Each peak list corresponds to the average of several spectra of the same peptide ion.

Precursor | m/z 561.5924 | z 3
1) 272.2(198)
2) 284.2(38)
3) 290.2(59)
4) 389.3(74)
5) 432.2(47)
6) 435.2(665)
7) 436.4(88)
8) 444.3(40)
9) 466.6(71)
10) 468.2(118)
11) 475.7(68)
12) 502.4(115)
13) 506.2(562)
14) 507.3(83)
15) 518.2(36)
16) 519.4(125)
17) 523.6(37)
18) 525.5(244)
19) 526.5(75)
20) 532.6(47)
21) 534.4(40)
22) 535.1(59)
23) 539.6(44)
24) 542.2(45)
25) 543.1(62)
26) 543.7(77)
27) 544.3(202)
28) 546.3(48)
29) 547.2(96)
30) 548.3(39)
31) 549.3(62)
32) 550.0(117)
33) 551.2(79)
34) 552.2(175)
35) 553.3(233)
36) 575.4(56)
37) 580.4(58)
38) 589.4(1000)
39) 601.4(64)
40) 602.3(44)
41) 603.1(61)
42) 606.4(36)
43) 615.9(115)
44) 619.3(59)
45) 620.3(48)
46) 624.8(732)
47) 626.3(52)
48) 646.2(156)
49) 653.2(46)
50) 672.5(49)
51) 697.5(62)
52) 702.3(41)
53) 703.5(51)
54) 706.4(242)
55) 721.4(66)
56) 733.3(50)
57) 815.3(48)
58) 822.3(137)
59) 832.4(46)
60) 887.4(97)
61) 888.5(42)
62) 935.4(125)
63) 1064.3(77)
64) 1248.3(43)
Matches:
  VC[Carbamidomethyl]GTEVGC[Carbamidomethyl]SNIAYPR [0.99]
Modifications: carbamidomethylation on C2 and carbamidomethylation on C8
Elemental formula: C69H111N21O24S2
Monoisotopic mass: 1681.7552 Da
Share of listed intensity explained: 57%
Bonds covered: 8 of 14
Source protein: Sodium/glucose cotransporter 2 (Slc5a2, P53792)
Location: 352-366
Peak labels:
1) 272.2(198) <y2>
2) 284.2(38) <n/a>
3) 290.2(59) <n/a>
4) 389.3(74) <n/a>
5) 432.2(47) <b8 2+>
6) 435.2(665) <y3>
7) 436.4(88) <y3 M+1>
8) 444.3(40) <n/a>
9) 466.6(71) <b9-H2O 2+>
10) 468.2(118) <n/a>
11) 475.7(68) <b9 2+>
12) 502.4(115) <n/a>
13) 506.2(562) <y4>
14) 507.3(83) <y4 M+1>
15) 518.2(36) <n/a>
16) 519.4(125) <y9 2+>
17) 523.6(37) <n/a>
18) 525.5(244) <n/a>
19) 526.5(75) <n/a>
20) 532.6(47) <n/a>
21) 534.4(40) <n/a>
22) 535.1(59) <n/a>
23) 539.6(44) <n/a>
24) 542.2(45) <n/a>
25) 543.1(62) <n/a>
26) 543.7(77) <n/a>
27) 544.3(202) <n/a>
28) 546.3(48) <n/a>
29) 547.2(96) <b5>
30) 548.3(39) <b5 M+1>
31) 549.3(62) <n/a>
32) 550.0(117) <n/a>
33) 551.2(79) <n/a>
34) 552.2(175) <n/a>
35) 553.3(233) <n/a>
36) 575.4(56) <n/a>
37) 580.4(58) <n/a>
38) 589.4(1000) <b11 2+>
39) 601.4(64) <n/a>
40) 602.3(44) <n/a>
41) 603.1(61) <n/a>
42) 606.4(36) <n/a>
43) 615.9(115) <b12-H2O 2+>
44) 619.3(59) <y5>
45) 620.3(48) <n/a>
46) 624.8(732) <b12 2+>
47) 626.3(52) <n/a>
48) 646.2(156) <b6>
49) 653.2(46) <n/a>
50) 672.5(49) <n/a>
51) 697.5(62) <n/a>
52) 702.3(41) <n/a>
53) 703.5(51) <n/a>
54) 706.4(242) <b13 2+>
55) 721.4(66) <n/a>
56) 733.3(50) <y6>
57) 815.3(48) <n/a>
58) 822.3(137) <n/a>
59) 832.4(46) <n/a>
60) 887.4(97) <n/a>
61) 888.5(42) <n/a>
62) 935.4(125) <n/a>
63) 1064.3(77) <b10>
64) 1248.3(43) <n/a>

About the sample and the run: organism=Rattus norvegicus. Ions fragmented via CID. Fragments were measured at unit resolution, so match them within 0.5 m/z.